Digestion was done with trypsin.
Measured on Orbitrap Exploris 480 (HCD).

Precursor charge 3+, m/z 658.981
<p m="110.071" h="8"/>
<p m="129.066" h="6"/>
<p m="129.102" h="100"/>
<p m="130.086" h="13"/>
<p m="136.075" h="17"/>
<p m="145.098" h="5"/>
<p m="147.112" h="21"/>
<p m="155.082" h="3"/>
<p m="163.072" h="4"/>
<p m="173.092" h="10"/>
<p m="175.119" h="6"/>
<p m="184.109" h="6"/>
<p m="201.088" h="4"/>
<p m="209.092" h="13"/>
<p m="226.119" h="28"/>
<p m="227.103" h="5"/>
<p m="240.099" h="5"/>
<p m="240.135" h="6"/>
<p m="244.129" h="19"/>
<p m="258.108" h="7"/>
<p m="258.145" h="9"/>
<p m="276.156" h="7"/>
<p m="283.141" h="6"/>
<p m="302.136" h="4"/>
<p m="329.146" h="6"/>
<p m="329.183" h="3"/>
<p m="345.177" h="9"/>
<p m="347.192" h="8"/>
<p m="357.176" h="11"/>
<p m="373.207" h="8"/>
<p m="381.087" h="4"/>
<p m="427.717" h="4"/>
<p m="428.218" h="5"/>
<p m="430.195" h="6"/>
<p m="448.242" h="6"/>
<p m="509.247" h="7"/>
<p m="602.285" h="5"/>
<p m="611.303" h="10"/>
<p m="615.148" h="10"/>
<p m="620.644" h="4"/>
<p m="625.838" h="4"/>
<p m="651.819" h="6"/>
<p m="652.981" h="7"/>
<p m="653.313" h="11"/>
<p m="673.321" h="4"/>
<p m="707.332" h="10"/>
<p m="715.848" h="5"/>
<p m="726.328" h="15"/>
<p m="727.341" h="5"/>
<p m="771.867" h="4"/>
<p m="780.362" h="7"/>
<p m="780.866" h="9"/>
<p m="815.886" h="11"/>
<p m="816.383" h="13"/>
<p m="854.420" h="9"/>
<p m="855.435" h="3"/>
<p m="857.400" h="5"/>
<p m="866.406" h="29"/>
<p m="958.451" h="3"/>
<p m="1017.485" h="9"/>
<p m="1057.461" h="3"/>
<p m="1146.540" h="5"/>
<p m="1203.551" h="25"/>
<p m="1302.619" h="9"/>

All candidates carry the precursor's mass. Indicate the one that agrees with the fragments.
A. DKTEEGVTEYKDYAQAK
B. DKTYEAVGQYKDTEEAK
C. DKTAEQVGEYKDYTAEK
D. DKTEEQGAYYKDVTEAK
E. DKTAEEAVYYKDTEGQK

Select C (DKTAEQVGEYKDYTAEK). b and y ions matched to peaks: 7 for A, 7 for B, 24 for C, 10 for D and 9 for E.

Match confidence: firm
Marked peaks: 129.102 is y1-H2O, 130.086 is y1-NH3, 136.075 is imm Y, 147.112 is y1, 173.092 is b3^2+, 201.088 is int AE, 226.119 is b2-H2O, 227.103 is b2-NH3, 240.099 is int EQ-H2O, 244.129 is b2, 258.108 is int EQ, 258.145 is y2-H2O, 276.156 is y2, 302.136 is int TAE, 329.146 is int AEQ, 329.183 is y3-H2O, 345.177 is b3, 347.192 is y3, 357.176 is int EQV, 427.717 is y7^2+, 430.195 is int TAEQ, 448.242 is y4, 509.247 is y8^2+, 602.285 is y10^2+, 611.303 is y5, 651.819 is y11^2+, 652.981 is p-H2O^3+, 653.313 is p-NH3^3+, 673.321 is b6, 707.332 is y12-NH3^2+, 715.848 is y12^2+, 726.328 is y6, 780.362 is y13^2+, 780.866 is y13^2+ isotope, 815.886 is y14^2+, 816.383 is y14^2+ isotope, 854.420 is y7, 857.400 is y15-H2O^2+, 866.406 is y15^2+, 958.451 is b9, 1017.485 is y8, 1146.540 is y9, 1203.551 is y10, 1302.619 is y11